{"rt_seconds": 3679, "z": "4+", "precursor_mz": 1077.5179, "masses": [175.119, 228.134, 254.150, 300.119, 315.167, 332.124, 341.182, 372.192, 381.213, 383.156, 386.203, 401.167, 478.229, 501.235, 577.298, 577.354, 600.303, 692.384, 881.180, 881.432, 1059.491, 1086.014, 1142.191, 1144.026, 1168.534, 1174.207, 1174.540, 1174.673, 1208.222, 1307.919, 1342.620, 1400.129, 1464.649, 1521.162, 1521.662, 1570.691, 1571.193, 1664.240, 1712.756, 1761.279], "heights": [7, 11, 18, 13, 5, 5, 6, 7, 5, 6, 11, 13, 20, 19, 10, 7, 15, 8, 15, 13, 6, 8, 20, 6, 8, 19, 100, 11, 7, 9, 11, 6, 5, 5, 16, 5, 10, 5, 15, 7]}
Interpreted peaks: 175.119 y1 +R, 577.354 y4 +RVF, 692.384 y5 +D, 386.203 b4, 254.150 b3-H2O, 1059.491 b20-H2O(2+)
Call: ASLNPSDTPPSVVNEDFLHDLKETNISYSQEADDRVFR selected as M+1 (very low); alternatively ASLNPSDTPPSVVN[Deamidated]EDFLHDLKETNISYSQEADDRVFR (very low); alternatively ASLNPSDTPPSVVNEDFLHDLKETN[Deamidated]ISYSQEADDRVFR (very low); alternatively ASLNPSDTPPSVVNEDFLHDLKETNISYSQ[Deamidated]EADDRVFR (very low)

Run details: The sample was taken from Homo sapiens. The digesting enzyme was trypsin. Fragmentation used: HCD.